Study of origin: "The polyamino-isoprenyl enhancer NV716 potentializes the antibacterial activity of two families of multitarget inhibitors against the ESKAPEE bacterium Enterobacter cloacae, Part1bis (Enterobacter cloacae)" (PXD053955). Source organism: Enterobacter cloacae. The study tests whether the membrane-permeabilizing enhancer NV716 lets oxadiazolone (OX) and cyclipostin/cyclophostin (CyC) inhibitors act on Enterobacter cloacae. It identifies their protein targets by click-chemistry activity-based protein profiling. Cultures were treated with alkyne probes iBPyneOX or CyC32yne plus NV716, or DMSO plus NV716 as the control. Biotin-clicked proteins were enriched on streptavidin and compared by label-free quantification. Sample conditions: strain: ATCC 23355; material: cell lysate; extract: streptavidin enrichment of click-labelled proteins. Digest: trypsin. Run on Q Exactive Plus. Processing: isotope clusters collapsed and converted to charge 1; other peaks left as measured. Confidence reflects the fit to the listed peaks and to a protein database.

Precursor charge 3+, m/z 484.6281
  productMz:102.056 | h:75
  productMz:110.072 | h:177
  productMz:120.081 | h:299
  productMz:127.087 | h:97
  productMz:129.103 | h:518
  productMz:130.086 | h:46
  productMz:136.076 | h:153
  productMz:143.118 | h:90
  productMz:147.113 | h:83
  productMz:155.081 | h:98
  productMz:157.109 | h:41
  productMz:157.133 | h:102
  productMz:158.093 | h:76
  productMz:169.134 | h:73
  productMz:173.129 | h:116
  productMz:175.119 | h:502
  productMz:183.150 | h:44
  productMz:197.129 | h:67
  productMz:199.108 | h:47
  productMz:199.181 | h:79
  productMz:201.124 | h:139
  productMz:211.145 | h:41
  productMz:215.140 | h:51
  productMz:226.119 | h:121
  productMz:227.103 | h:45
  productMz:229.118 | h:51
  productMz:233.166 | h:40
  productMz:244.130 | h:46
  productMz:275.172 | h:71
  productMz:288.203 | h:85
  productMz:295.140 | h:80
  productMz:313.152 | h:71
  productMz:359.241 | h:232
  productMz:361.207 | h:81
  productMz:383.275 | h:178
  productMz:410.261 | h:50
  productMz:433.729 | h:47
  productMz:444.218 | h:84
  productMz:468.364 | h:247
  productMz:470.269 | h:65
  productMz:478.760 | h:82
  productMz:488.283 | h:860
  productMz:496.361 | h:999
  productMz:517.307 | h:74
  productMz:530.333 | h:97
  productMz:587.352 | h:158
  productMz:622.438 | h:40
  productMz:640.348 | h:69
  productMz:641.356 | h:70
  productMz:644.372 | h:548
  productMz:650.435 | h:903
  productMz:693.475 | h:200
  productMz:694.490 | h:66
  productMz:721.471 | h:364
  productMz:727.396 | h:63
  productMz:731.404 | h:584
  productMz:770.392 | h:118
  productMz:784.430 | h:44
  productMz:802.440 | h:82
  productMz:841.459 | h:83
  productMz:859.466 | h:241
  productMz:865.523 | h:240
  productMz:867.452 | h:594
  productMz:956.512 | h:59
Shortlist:
#1 RILLPGASGVEALR (99%)
Modifications: none; Molecular formula: C64H114N20O18; Error: +0.3 ppm; Share of listed intensity explained: 68%; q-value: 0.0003; From protein: SEC-C domain-containing protein (HWQ14_16325, A0A7H8UI14); Location: 304-317; Organism: Enterobacter cloacae; Neutral mass: 1450.862 Da; Residues whose order the peaks leave open: R1-L3
Fragment annotation: 102.056 -> Imm-E | 127.087 -> b(2)-NH3++ | 155.081 -> int PG | 157.109 -> y(1)-H2O | 158.093 -> y(1)-NH3 | 175.119 -> y(1) | 183.150 -> int LP-CO | 201.124 -> int VE-CO | 211.145 -> int LP | 226.119 -> int PGA | 229.118 -> int VE | 244.130 -> int SGV | 288.203 -> y(2) | 313.152 -> int PGAS | 359.241 -> y(3) | 383.275 -> b(3) | 468.364 -> a(4) | 470.269 -> y(4)-H2O | 478.760 -> y(10)++ | 488.283 -> y(4) | 496.361 -> b(4) | 587.352 -> y(5) | 622.438 -> a(6) | 644.372 -> y(6) | 650.435 -> b(6) | 693.475 -> a(7) | 721.471 -> b(7) | 731.404 -> y(7) | 784.430 -> y(8)-H2O | 802.440 -> y(8) | 841.459 -> y(9)-H2O | 859.466 -> y(9) | 865.523 -> b(9) | 956.512 -> y(10)